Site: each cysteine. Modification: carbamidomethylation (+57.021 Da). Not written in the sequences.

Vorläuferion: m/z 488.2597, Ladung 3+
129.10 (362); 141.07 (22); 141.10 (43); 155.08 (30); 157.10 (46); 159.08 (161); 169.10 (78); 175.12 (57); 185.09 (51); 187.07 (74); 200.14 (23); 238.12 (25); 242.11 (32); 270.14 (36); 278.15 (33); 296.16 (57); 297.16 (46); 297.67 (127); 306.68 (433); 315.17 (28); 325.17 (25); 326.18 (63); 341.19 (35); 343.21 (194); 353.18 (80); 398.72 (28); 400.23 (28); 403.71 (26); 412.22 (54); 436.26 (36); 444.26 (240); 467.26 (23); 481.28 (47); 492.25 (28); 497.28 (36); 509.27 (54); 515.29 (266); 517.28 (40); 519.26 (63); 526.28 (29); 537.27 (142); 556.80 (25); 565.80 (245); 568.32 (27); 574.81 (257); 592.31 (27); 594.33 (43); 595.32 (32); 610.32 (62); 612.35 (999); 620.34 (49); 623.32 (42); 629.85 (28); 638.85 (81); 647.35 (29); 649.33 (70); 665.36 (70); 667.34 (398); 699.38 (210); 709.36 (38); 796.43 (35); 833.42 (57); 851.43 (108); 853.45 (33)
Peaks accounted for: 141.10 = internal PA-CO; 155.08 = internal GP; 157.10 = internal PS-CO; 159.08 = a(2); 169.10 = internal PA; 175.12 = y(1); 185.09 = internal PS; 187.07 = b(2); 200.14 = internal AK; 242.11 = internal GPS; 270.14 = internal PAT; 278.15 = internal PPT-H2O; 296.16 = internal PPT; 297.16 = b(3)-H2O; 297.67 = y(6)-H2O++; 306.68 = y(6)++; 315.17 = b(3); 325.17 = b(7)-H2O++; 326.18 = y(3)-NH3; 341.19 = y(7)-H2O++; 343.21 = y(3); 353.18 = internal PPTG; 398.72 = y(8)++; 412.22 = b(4); 444.26 = y(4); 481.28 = a(5); 492.25 = b(5)-NH3; 497.28 = y(5)-H2O; 509.27 = b(5); 515.29 = y(5); 517.28 = y(11)-H2O++; 526.28 = y(11)++; 537.27 = internal PPTGPS; 565.80 = y(12)-H2O++; 574.81 = y(12)++; 592.31 = b(6)-H2O; 594.33 = y(6)-H2O; 595.32 = y(6)-NH3; 610.32 = b(6); 612.35 = y(6); 629.85 = y(13)-H2O++; 638.85 = y(13)++; 649.33 = b(7)-H2O; 665.36 = y(14)-H2O++; 667.34 = b(7); 699.38 = y(7); 796.43 = y(8); 833.42 = b(9)-H2O; 851.43 = b(9); 853.45 = y(9)
ID: DAKPPTGPSPATPAR (confidence 99%)
Elemental formula: C63H103N19O21
Monoisotopic mass: 1461.7576 Da
Precursor mass error: -0.2 ppm
Matched intensity: 87%
Backbone bonds with an ion: 12 of 14
Precursor neutral mass: 1461.757 Da

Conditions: Sample conditions: run type: standard. The peptide ions were fragmented by HCD. The sample consists of synthetic peptides.